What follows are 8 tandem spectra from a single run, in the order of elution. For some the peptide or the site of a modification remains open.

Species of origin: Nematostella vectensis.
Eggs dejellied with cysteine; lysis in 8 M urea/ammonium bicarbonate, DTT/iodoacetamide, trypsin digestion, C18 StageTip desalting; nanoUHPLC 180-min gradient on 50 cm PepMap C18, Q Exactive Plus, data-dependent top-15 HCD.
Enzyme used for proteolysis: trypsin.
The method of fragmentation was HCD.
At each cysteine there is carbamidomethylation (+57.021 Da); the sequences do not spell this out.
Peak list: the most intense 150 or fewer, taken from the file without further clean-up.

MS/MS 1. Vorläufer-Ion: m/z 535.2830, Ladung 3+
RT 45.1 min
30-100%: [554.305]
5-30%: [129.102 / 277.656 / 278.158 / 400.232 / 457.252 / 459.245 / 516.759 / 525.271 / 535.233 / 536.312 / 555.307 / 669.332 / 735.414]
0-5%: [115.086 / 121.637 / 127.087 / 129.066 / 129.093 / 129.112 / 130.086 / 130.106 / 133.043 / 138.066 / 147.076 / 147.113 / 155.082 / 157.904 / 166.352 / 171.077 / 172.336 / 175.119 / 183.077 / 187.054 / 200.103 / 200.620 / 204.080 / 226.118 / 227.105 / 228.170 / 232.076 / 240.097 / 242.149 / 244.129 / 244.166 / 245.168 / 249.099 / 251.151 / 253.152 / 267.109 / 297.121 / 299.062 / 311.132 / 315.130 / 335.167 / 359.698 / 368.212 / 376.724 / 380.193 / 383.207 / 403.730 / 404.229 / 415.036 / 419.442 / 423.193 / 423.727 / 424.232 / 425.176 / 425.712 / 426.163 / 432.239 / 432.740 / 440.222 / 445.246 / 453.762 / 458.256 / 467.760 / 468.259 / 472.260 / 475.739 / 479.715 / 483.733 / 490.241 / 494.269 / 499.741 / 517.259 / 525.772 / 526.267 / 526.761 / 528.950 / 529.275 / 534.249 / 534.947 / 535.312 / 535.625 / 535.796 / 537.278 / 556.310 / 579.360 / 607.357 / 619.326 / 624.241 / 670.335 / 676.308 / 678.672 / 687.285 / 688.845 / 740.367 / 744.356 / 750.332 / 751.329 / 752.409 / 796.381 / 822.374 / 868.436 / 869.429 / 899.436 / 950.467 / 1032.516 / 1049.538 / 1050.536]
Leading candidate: VKEHLQQADPGPQR selected as M+1 (confidence 99%)
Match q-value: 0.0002 | Taxon: Nematostella vectensis | Residues whose order the peaks leave open: V1-K2, E3-H4, P12-Q13
Ions assigned:
175.119	y(1)
400.232	y(3)
200.620	y(3) 2+
457.252	y(4)
554.305	y(5)
277.656	y(5) 2+
669.332	y(6)
335.167	y(6) 2+
740.367	y(7)
868.436	y(8)
228.170	b(2)
494.269	b(4)
607.357	b(5)
735.414	b(6)
368.212	b(6) 2+
432.239	b(7) 2+
467.760	b(8) 2+
1049.538	b(9)
525.271	b(9) 2+
383.207	y(3)-NH3
440.222	y(4)-NH3
537.278	y(5)-NH3
425.712	y(8)-H2O 2+
359.698	b(6)-NH3 2+
423.727	b(7)-NH3 2+
459.245	b(8)-NH3 2+
1032.516	b(9)-NH3
516.759	b(9)-NH3 2+
579.360	a(5)
528.950	prec-H2O 3+
529.275	prec-NH3 3+
534.947	prec 3+
127.087	int(PG-CO)
155.082	int(PG)
200.103	int(QA)
226.118	int(PQ)
242.149	int(LQ)
249.099	int(EH-H2O)
251.151	int(HL)
267.109	int(EH)
315.130	int(QAD)
380.193	int(EHL)
129.112	immonium R
278.158	y(5) 2+ M+1
424.232	b(7)-NH3 2+ M+1
432.740	b(7) 2+ M+1
458.256	y(4) M+1
468.259	b(8) 2+ M+1
517.259	b(9)-NH3 2+ M+1
525.772	b(9) 2+ M+1
555.307	y(5) M+1
556.310	y(5) M+2
670.335	y(6) M+1
1050.536	b(9) M+1

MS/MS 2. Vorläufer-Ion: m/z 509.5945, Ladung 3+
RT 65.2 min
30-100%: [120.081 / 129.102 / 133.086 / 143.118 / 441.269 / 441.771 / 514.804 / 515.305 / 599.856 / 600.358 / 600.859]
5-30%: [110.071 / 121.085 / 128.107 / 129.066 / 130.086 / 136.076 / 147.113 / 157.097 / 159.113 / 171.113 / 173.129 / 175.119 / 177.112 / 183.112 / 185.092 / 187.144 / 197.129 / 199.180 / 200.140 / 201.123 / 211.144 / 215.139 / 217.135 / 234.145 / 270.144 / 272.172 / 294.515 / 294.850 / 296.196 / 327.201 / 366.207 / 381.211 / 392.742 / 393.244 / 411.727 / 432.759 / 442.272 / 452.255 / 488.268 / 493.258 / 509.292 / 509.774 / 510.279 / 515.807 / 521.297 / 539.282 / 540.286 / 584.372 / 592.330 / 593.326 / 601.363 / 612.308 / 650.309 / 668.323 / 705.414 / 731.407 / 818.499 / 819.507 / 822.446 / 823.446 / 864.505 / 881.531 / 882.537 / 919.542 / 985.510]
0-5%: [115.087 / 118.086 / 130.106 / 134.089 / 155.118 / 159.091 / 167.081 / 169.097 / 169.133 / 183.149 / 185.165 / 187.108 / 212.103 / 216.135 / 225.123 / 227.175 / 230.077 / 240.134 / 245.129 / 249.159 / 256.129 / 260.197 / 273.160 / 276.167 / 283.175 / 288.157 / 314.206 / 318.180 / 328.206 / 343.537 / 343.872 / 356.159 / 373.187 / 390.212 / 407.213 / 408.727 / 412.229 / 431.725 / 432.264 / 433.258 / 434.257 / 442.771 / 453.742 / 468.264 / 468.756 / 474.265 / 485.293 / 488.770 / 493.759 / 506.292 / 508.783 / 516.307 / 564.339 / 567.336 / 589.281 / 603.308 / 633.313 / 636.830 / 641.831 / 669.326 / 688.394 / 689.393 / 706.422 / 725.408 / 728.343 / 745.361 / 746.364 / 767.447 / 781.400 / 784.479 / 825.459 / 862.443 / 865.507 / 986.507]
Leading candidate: FKNPSGNLESAFSK selected as M+1 (confidence 98%)
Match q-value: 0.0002 | Taxon: Nematostella vectensis | Residues whose order the peaks leave open: F1-K2, P4-N7
Ions assigned:
147.113	y(1)
234.145	y(2)
381.211	y(3)
452.255	y(4)
539.282	y(5)
270.144	y(5) 2+
668.323	y(6)
781.400	y(7)
276.167	b(2)
390.212	b(3)
745.361	b(7)
373.187	b(7) 2+
129.102	y(1)-H2O
130.086	y(1)-NH3
216.135	y(2)-H2O
650.309	y(6)-H2O
728.343	b(7)-NH3
120.081	immonium F
121.085	immonium F M+1
130.106	y(1)-H2O M+1
540.286	y(5) M+1
669.326	y(6) M+1
746.364	b(7) M+1

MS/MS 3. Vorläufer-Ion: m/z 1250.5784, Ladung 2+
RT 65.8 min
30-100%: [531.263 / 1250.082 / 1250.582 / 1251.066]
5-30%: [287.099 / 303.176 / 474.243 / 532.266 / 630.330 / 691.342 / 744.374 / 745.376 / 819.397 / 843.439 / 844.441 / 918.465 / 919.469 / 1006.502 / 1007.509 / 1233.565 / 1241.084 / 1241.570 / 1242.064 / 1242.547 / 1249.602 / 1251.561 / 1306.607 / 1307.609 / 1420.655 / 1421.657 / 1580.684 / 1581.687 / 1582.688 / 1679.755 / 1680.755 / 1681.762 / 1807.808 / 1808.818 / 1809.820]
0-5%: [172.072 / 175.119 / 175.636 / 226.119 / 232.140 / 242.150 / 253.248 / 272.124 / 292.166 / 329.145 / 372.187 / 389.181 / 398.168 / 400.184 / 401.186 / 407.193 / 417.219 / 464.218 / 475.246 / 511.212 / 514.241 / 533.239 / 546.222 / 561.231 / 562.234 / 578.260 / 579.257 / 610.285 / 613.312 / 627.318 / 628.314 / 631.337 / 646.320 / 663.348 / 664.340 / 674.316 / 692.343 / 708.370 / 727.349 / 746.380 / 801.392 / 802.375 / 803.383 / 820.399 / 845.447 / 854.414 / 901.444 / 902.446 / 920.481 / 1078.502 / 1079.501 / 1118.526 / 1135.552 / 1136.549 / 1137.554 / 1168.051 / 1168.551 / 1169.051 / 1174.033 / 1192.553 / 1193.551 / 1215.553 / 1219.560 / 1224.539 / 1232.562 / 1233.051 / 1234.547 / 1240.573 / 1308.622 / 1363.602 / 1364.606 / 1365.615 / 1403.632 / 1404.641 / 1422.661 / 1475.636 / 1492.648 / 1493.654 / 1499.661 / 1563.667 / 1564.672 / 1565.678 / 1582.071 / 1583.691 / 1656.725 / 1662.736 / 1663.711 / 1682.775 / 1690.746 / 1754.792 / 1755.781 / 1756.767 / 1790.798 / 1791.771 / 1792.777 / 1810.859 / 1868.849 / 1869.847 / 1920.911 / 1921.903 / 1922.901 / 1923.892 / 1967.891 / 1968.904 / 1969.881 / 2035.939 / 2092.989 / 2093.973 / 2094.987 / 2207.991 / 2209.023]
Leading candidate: YKDGNLQVCNGNEYVNVGGNAGR selected as M+2 (confidence 99%)
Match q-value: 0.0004 | Taxon: Nematostella vectensis | Residues whose order the peaks leave open: G11-N12
Ions assigned:
175.119	y(1)
232.140	y(2)
303.176	y(3)
417.219	y(4)
474.243	y(5)
531.263	y(6)
630.330	y(7)
744.374	y(8)
843.439	y(9)
1006.502	y(10)
1135.552	y(11)
1306.607	y(13)
1420.655	y(14)
1580.684	y(15)
1679.755	y(16)
1807.808	y(17)
1920.911	y(18)
1168.051	y(22) 2+
292.166	b(2)
407.193	b(3)
464.218	b(4)
578.260	b(5)
691.342	b(6)
819.397	b(7)
918.465	b(8)
1078.502	b(9)
1192.553	b(10)
1363.602	b(12)
1492.648	b(13)
1754.792	b(15)
1868.849	b(16)
1967.891	b(17)
514.241	y(6)-NH3
613.312	y(7)-NH3
727.349	y(8)-NH3
1118.526	y(11)-NH3
1232.562	y(12)-NH3
1403.632	y(14)-NH3
1563.667	y(15)-NH3
1662.736	y(16)-NH3
1790.798	y(17)-NH3
389.181	b(3)-H2O
561.231	b(5)-NH3
674.316	b(6)-NH3
801.392	b(7)-H2O
802.375	b(7)-NH3
901.444	b(8)-NH3
1475.636	b(13)-NH3
663.348	a(6)
1240.573	prec-H2O 2+
1241.084	prec-NH3 2+
172.072	int(GN)
242.150	int(LQ)
287.099	int(DGN)
400.184	int(DGNL)
401.186	int(DGNL) M+1
475.246	y(5) M+1
532.266	y(6) M+1
562.234	b(5)-NH3 M+1
579.257	b(5) M+1
631.337	y(7) M+1
692.343	b(6) M+1
745.376	y(8) M+1
746.380	y(8) M+2
803.383	b(7)-NH3 M+1
820.399	b(7) M+1
844.441	y(9) M+1
845.447	y(9) M+2
902.446	b(8)-NH3 M+1
919.469	b(8) M+1
1007.509	y(10) M+1
1079.501	b(9) M+1
1136.549	y(11) M+1
1137.554	y(11) M+2
1168.551	y(22) 2+ M+1
1169.051	y(22) 2+ M+2
1193.551	b(10) M+1
1233.565	y(12)-NH3 M+1
1307.609	y(13) M+1
1308.622	y(13) M+2
1364.606	b(12) M+1
1365.615	b(12) M+2
1404.641	y(14)-NH3 M+1
1421.657	y(14) M+1
1422.661	y(14) M+2
1493.654	b(13) M+1
1564.672	y(15)-NH3 M+1
1565.678	y(15)-NH3 M+2
1581.687	y(15) M+1
1582.688	y(15) M+2
1583.691	y(15) M+3
1680.755	y(16) M+1
1681.762	y(16) M+2
1682.775	y(16) M+3
1755.781	b(15) M+1
1808.818	y(17) M+1
1809.820	y(17) M+2
1869.847	b(16) M+1
1921.903	y(18) M+1
1922.901	y(18) M+2
1923.892	y(18) M+3
1968.904	b(17) M+1

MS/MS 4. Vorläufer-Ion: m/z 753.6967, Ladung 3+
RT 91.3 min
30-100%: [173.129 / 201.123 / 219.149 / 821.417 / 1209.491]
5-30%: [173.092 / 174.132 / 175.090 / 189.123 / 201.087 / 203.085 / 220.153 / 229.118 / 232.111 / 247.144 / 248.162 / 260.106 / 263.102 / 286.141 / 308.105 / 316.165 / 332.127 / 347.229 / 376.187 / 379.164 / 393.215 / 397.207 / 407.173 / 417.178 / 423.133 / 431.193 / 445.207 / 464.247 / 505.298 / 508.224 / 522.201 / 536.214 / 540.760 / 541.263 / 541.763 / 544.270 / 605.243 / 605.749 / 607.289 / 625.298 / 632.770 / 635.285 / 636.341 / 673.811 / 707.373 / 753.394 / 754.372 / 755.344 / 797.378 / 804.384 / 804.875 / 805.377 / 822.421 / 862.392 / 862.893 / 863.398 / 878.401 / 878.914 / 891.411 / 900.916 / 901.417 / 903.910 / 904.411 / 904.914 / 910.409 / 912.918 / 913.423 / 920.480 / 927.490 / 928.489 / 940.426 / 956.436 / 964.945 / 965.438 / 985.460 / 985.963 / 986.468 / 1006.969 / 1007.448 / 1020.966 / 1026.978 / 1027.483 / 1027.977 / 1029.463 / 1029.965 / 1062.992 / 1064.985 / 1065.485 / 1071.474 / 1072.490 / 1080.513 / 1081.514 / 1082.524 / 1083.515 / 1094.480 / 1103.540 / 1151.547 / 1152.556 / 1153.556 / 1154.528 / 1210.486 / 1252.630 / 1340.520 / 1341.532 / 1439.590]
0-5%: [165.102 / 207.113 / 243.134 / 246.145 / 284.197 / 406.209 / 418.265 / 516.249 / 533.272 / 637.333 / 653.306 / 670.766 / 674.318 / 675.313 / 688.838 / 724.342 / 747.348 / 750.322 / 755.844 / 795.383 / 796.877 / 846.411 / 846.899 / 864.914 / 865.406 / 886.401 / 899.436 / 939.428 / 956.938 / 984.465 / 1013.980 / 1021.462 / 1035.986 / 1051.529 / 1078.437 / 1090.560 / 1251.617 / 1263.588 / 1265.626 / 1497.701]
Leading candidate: FVDGLMVHAGEPTTHYVDTAV (confidence 60%); else other (confidence 40%)
Ions assigned:
189.123	y(2)
804.384	y(7)
1103.540	y(10)
1497.701	y(14)
1006.969	y(19) 2+
247.144	b(2)
899.436	b(8)
1027.483	b(10)
796.877	b(15) 2+
878.401	b(16) 2+
985.460	b(18) 2+
1035.986	b(19) 2+
1026.978	b(19)-H2O 2+
219.149	a(2)
220.153	a(2) M+1
985.963	b(18) 2+ M+1
986.468	b(18) 2+ M+2

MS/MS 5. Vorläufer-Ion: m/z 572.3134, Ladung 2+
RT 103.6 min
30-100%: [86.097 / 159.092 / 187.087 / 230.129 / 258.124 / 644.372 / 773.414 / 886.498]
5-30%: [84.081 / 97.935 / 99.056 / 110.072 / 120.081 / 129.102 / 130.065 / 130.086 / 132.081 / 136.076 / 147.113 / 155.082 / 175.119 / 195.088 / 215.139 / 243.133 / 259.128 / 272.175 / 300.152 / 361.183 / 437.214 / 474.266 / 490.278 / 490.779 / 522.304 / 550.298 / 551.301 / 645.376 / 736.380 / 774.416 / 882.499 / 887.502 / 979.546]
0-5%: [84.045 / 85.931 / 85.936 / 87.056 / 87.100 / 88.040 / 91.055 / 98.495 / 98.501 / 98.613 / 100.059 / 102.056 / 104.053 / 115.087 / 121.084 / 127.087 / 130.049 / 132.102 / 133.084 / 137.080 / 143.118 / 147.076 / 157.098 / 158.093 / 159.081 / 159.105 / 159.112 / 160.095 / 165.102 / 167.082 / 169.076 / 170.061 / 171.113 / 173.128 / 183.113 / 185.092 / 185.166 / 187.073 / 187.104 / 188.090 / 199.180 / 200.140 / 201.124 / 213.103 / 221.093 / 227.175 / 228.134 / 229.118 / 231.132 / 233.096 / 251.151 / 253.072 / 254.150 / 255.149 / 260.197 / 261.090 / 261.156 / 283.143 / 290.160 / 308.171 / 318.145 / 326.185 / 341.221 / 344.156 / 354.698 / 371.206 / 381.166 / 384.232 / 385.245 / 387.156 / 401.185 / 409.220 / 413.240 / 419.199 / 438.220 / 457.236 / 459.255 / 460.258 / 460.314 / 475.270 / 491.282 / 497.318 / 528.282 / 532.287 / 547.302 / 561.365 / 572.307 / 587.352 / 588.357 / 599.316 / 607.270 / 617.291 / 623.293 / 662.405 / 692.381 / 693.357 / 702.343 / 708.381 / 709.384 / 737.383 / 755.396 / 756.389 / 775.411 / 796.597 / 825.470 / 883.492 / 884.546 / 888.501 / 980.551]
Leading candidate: AWIEGILGER (confidence 99%)
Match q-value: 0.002 | Taxon: Nematostella vectensis | Residues whose order the peaks leave open: A1-W2, G8-E9
Ions assigned:
175.119	y(1)
361.183	y(3)
474.266	y(4)
587.352	y(5)
644.372	y(6)
773.414	y(7)
886.498	y(8)
258.124	b(2)
371.206	b(3)
158.093	y(1)-NH3
344.156	y(3)-NH3
457.236	y(4)-NH3
756.389	y(7)-NH3
528.282	y(9)-NH3 2+
230.129	a(2)
572.307	prec 2+
143.118	int(GI-CO)
171.113	int(GI)
199.180	int(IL-CO)
215.139	int(IE-CO)
227.175	int(IL)
243.133	int(IE)
341.221	int(GILG)
413.240	int(IEGI)
84.045	immonium E-H2O
86.097	immonium L/I
102.056	immonium E
159.092	immonium W
87.100	immonium L/I M+1
160.095	immonium W M+1
231.132	a(2) M+1
259.128	b(2) M+1
475.270	y(4) M+1
588.357	y(5) M+1
645.376	y(6) M+1
774.416	y(7) M+1
887.502	y(8) M+1
888.501	y(8) M+2

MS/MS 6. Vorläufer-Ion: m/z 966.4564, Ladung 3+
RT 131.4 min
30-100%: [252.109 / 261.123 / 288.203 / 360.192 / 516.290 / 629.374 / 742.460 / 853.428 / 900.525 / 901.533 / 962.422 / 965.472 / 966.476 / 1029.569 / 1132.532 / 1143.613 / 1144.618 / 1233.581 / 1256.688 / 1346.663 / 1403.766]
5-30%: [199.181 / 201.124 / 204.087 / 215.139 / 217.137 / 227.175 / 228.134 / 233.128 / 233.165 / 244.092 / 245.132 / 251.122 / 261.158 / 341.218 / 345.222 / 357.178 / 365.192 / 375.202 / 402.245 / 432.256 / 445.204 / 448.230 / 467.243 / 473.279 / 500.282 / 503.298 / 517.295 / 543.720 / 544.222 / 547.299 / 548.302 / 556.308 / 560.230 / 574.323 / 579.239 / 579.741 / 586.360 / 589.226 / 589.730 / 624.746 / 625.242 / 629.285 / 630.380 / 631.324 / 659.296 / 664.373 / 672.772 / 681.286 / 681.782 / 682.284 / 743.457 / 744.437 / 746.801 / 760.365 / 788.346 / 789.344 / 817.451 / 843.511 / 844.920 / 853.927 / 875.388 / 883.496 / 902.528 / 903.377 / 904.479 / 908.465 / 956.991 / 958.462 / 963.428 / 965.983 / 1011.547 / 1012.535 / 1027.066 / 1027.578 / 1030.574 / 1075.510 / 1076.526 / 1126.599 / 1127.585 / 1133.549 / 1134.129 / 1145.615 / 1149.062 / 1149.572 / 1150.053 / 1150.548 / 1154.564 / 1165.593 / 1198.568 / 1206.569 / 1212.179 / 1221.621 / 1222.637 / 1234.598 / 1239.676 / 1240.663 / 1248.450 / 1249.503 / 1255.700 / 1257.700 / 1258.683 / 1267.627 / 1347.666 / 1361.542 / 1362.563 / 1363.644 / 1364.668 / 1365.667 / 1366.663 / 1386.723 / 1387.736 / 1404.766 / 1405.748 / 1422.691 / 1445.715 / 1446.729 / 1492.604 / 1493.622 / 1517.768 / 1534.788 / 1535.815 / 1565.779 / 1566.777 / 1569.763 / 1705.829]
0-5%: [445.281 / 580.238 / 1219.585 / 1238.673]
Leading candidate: DSNKDVEDNCALMFLNEGTLLNNLR selected as M+2 (confidence 99%)
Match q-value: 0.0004 | Taxon: Nematostella vectensis | Residues whose order the peaks leave open: D1-K4, N9-C10, L24-R25
Ions assigned:
288.203	y(2)
402.245	y(3)
516.290	y(4)
629.374	y(5)
742.460	y(6)
843.511	y(7)
900.525	y(8)
1029.569	y(9)
1143.613	y(10)
1256.688	y(11)
1403.766	y(12)
1534.788	y(13)
445.204	b(4)
560.230	b(5)
659.296	b(6)
788.346	b(7)
903.377	b(8)
589.226	b(10) 2+
624.746	b(11) 2+
681.286	b(12) 2+
1492.604	b(13)
746.801	b(13) 2+
883.496	y(8)-NH3
1011.547	y(9)-H2O
1012.535	y(9)-NH3
1126.599	y(10)-NH3
1238.673	y(11)-H2O
1239.676	y(11)-NH3
1386.723	y(12)-NH3
1517.768	y(13)-NH3
672.772	b(12)-NH3 2+
199.181	int(LL-CO)
215.139	int(TL)
217.137	int(LM-CO)
227.175	int(LL)
228.134	int(LN)
233.165	int(FL-CO)
244.092	int(NE)
245.132	int(LM)
261.158	int(FL)
341.218	int(LLN)
357.178	int(LNE)
375.202	int(FLN)
517.295	y(4) M+1
589.730	b(10) 2+ M+1
625.242	b(11) 2+ M+1
630.380	y(5) M+1
681.782	b(12) 2+ M+1
682.284	b(12) 2+ M+2
743.457	y(6) M+1
789.344	b(7) M+1
901.533	y(8) M+1
902.528	y(8) M+2
1030.574	y(9) M+1
1144.618	y(10) M+1
1145.615	y(10) M+2
1257.700	y(11) M+1
1387.736	y(12)-NH3 M+1
1404.766	y(12) M+1

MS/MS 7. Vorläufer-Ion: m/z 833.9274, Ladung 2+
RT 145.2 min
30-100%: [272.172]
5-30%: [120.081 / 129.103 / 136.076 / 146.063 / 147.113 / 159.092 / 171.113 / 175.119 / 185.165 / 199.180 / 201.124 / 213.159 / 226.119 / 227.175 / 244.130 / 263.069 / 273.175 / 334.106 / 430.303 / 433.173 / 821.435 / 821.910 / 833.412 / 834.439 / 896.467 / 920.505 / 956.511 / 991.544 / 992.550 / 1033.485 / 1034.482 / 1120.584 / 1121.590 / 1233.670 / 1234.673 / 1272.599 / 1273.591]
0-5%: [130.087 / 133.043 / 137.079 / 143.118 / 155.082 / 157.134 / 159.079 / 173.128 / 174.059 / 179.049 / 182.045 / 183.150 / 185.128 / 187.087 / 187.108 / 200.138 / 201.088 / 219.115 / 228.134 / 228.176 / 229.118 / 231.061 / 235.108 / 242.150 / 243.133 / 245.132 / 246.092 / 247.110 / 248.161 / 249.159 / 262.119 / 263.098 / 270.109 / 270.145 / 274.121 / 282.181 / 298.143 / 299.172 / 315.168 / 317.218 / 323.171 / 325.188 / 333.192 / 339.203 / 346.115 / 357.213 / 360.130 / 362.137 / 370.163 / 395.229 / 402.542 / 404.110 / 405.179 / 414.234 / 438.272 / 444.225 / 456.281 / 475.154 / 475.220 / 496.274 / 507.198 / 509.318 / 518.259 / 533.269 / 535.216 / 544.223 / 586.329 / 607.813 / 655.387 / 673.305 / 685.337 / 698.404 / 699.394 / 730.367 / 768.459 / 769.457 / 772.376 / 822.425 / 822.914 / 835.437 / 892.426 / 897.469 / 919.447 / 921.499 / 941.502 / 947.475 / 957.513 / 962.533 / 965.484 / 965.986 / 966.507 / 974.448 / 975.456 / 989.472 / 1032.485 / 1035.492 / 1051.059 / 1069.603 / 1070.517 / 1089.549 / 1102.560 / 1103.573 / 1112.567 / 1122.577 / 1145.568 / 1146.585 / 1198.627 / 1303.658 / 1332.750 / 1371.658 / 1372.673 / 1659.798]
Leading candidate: ADM(+15.99)VIEAVFEDLGIK selected as M+1 (confidence 99%)
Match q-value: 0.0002 | Residues whose order the peaks leave open: A1-M3, F9-D11, G13-I14
Ions assigned:
147.113	y(1)
317.218	y(3)
430.303	y(4)
821.435	y(7)
920.505	y(8)
991.544	y(9)
496.274	y(9) 2+
1120.584	y(10)
1233.670	y(11)
334.106	b(3)
433.173	b(4)
129.103	y(1)-H2O
130.087	y(1)-NH3
270.109	b(3)-CH4SO
405.179	a(4)
362.137	int(DM(+15.99)V)
475.220	int(DM(+15.99)VI)
120.081	immonium F
992.550	y(9) M+1
1121.590	y(10) M+1
1234.673	y(11) M+1

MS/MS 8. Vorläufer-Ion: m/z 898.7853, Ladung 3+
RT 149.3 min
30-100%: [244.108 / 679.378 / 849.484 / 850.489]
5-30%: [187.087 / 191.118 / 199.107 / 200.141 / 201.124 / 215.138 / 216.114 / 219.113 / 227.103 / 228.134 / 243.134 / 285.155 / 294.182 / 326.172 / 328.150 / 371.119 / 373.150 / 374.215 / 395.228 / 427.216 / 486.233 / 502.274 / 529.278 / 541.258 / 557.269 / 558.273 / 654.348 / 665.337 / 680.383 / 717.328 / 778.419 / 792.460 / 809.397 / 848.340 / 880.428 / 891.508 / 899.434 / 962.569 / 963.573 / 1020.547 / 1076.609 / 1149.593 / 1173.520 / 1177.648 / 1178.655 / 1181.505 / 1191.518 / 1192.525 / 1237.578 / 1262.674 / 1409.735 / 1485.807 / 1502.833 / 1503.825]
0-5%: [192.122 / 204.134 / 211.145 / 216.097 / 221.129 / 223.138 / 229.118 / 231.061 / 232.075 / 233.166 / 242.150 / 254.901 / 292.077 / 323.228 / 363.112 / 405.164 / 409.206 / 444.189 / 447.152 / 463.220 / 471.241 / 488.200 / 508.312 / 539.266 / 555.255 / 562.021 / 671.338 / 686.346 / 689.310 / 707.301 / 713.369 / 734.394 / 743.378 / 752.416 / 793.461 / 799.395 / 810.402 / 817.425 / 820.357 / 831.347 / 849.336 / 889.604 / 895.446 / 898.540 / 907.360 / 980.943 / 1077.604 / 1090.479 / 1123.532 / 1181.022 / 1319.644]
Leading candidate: GWELACMLETPEVTNIGLGNITFK selected as M+1 (confidence 99%)
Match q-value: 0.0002 | Taxon: Nematostella vectensis | Residues whose order the peaks leave open: G1-W2, C6-M7, L8-E9, P11-V13, G19-N20, F23-K24
Ions assigned:
294.182	y(2)
395.228	y(3)
508.312	y(4)
679.378	y(6)
792.460	y(7)
849.484	y(8)
962.569	y(9)
1076.609	y(10)
1177.648	y(11)
1502.833	y(14)
244.108	b(2)
373.150	b(3)
486.233	b(4)
557.269	b(5)
848.340	b(7)
1090.479	b(9)
1191.518	b(10)
1485.807	y(14)-NH3
539.266	b(5)-H2O
1173.520	b(10)-H2O
216.114	a(2)
529.278	a(5)
199.107	int(TP)
200.141	int(NI-CO)
201.124	int(VT)
215.138	int(IT)
216.097	int(TN)
227.103	int(PE)
228.134	int(NI)
229.118	int(EV)
232.075	int(AC)
243.134	int(EL)
285.155	int(NIG)
292.077	int(CM)
326.172	int(PEV)
328.150	int(ETP)
405.164	int(CML)
427.216	int(TPEV)
541.258	int(PEVTN)
654.348	int(PEVTNI)
558.273	b(5) M+1
680.383	y(6) M+1
793.461	y(7) M+1
849.336	b(7) M+1
850.489	y(8) M+1
963.573	y(9) M+1
1077.604	y(10) M+1
1178.655	y(11) M+1
1192.525	b(10) M+1
1503.825	y(14) M+1